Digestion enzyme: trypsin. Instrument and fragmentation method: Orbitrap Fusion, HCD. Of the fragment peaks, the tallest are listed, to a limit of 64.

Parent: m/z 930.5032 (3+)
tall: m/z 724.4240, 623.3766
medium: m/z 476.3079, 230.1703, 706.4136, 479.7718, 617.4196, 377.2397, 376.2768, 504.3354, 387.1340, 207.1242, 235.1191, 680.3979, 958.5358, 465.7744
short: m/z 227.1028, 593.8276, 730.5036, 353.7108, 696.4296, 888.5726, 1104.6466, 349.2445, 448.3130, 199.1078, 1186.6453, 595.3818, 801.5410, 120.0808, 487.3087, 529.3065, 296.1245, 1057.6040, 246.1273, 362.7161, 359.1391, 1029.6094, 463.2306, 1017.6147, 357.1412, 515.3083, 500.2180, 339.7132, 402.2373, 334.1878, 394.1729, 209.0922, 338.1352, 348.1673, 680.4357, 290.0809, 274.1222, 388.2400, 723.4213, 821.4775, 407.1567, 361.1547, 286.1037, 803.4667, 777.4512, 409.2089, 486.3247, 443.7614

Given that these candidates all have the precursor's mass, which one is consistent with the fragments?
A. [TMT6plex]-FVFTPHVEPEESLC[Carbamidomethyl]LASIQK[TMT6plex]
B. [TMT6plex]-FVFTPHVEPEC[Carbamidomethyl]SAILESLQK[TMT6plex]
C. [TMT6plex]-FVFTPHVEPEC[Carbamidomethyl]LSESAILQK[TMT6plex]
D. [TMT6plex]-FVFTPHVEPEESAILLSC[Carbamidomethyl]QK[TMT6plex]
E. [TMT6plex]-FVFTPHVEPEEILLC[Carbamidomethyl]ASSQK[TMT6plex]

Candidate C. The number of matched b and y ions is 16 for A, 14 for B, 19 for C, 13 for D and 13 for E.

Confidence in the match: 99%
Fragment annotation:
mz,ion
120.08,imm. F
199.11,int(TP)
207.12,int(PH-CO)
209.09,int(EP-H2O)
227.10,int(EP)
230.17,whole tag
235.12,int(PH)
246.13,int(C[Carbamidomethyl]L-CO)
274.12,int(C[Carbamidomethyl]L)
290.08,int(EC[Carbamidomethyl])
334.19,int(PHV)
349.24,a1+
361.15,int(C[Carbamidomethyl]LS)
376.28,y1+
377.24,b1+
387.13,int(PEC[Carbamidomethyl])
448.31,a2+
463.23,int(PHVE)
476.31,b2+
479.77,b6++
486.32,y2-H2O+
487.31,y2-NH3+
500.22,int(PEC[Carbamidomethyl]L)
504.34,y2+
529.31,b7++
593.83,b8++
595.38,a3+
617.42,y3+
623.38,b3+
696.43,a4+
706.41,b4-H2O+
724.42,b4+
730.50,y4+
801.54,y5+
803.47,b5-H2O+
821.48,b5+
888.57,y6+
958.54,b6+
1017.61,y7+
1029.61,a7+
1057.60,b7+
1104.65,y8+
1186.65,b8+